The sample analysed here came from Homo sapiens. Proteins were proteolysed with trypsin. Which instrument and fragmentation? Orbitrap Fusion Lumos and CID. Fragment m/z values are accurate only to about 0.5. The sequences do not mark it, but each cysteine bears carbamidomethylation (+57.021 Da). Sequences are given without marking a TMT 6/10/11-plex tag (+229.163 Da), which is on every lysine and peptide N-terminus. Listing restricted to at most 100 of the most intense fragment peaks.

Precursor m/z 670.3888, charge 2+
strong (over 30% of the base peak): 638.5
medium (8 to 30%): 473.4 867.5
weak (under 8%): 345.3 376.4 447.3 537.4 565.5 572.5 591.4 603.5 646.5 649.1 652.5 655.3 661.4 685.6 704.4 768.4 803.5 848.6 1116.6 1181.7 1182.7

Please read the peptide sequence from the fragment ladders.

The precursor ion at m/z 670.3888 carries charge 2+, so its neutral mass is 1338.763 Da.

Start at 19.018 (water plus a proton) and follow the y series from the C-terminus:
y1 376.4: +357.4 = K(+229.16)
y2 473.4: +97.0 = P
y3 572.5: +99.1 = V
From the end of the y ladder to the whole peptide (MH+): 767.3 = an open gap

Start at 1.007 (a proton) and follow the b series from the N-terminus:
b1 345.3: +344.3 = D with the terminal +229.16
b3 655.3: +310.0 = possibly F + Y, or M(+15.99) + Y (order not shown)
b4 768.4: +113.1 = L/I
b5 867.5: +99.1 = V
Interval from the last b ion to the full peptide (MH+ less H2O): 454.3 = possibly K(+229.16) + P (order not shown)

What the steps support is D[gap 310.0]LVPK; they leave the rest open. Mass does not tell L from I, so L stands for either.

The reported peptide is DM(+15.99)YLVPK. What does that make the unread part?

310.0: M(+15.99)Y, 310.099 by calculation
Peptide mass: 1338.762 Da (calculated).

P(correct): 0.99
Peaks accounted for: 376.4 is y1+, 473.4 is y2+, 572.5 is y3+, 345.3 is b1+, 655.3 is b3+, 768.4 is b4+, 867.5 is b5+, 661.4 is precursor-H2O++